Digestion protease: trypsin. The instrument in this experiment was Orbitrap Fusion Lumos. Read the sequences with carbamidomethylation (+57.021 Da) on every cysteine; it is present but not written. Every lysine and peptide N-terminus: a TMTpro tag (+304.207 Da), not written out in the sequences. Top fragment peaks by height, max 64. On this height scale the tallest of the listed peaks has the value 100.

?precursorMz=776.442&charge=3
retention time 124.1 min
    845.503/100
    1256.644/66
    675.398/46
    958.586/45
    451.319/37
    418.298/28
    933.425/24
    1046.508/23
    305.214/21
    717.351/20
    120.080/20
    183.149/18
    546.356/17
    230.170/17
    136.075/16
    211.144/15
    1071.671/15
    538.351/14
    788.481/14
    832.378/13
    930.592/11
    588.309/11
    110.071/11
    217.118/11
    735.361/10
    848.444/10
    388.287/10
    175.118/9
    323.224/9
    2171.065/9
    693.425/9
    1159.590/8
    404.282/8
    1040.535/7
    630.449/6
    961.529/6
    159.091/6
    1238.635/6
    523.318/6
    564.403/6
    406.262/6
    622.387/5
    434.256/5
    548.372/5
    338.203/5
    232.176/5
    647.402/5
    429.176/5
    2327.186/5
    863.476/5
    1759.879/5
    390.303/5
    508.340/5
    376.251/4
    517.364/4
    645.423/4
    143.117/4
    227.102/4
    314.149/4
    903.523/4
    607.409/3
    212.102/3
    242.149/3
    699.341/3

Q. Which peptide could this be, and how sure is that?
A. LQELGLLPLLTDEGSARPT (very high, 99%)

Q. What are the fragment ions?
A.
internal LP-CO: 183.15
internal LP: 211.14
y2: 217.12
whole tag: 305.21
a1: 390.30
b1: 418.30
b2: 546.36
y6: 588.31
a3: 647.40
b3: 675.40
y7-H2O: 699.34
y7: 717.35
b4: 788.48
y8: 832.38
b5: 845.50
a6: 930.59
y9: 933.43
b6: 958.59
y10: 1046.51
b7: 1071.67
y11: 1159.59
y12-H2O: 1238.64
y12: 1256.64